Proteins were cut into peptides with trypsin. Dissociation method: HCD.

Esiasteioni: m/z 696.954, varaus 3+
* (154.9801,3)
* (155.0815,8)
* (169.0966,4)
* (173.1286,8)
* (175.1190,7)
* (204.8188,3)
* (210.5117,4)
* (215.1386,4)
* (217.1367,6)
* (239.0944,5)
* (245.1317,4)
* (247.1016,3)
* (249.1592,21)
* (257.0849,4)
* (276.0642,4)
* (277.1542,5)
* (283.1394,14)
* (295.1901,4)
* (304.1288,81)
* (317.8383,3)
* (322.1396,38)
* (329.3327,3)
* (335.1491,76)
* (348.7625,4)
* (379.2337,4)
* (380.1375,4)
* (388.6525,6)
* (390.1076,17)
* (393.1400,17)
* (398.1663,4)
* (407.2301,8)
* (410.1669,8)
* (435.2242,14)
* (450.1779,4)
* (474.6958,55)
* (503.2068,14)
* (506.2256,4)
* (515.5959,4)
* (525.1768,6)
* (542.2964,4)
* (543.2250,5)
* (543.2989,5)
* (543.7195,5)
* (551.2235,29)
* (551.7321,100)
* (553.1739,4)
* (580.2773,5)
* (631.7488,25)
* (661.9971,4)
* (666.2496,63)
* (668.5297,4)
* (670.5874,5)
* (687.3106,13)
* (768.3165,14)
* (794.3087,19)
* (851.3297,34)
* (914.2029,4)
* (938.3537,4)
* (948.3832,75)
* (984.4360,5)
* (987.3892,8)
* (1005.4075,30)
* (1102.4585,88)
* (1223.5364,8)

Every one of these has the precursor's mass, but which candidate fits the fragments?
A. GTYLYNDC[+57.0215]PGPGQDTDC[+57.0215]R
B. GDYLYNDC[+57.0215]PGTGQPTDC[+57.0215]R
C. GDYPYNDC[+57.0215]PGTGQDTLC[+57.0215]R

The answer is A, GTYLYNDC[+57.0215]PGPGQDTDC[+57.0215]R. Matched b and y ions per candidate: 17 for A, 4 for B and 2 for C.

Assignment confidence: 0.99
Fragment ions: y1 = 175.1190; y2 = 335.1491; y3 = 450.1779; y4 = 551.2235; y5 = 666.2496; y6 = 794.3087; y7 = 851.3297; y8 = 948.3832; y8²⁺ = 474.6958; y9 = 1005.4075; y9²⁺ = 503.2068; y10 = 1102.4585; y10²⁺ = 551.7321; y11²⁺ = 631.7488; b3 = 322.1396; b4 = 435.2242; b8 = 987.3892; y6-H2O²⁺ = 388.6525; y10-NH3²⁺ = 543.2250; b3-H2O = 304.1288; b5-H2O = 580.2773; a4 = 407.2301; PG internal = 155.0815; YL-CO internal = 249.1592; DC[+57.0215] internal = 276.0642; YL internal = 277.1542; PGQ internal = 283.1394; NDC[+57.0215] internal = 390.1076; YND internal = 393.1400; PGQD internal = 398.1663; LYND internal = 506.2256; YNDC[+57.0215] internal = 553.1739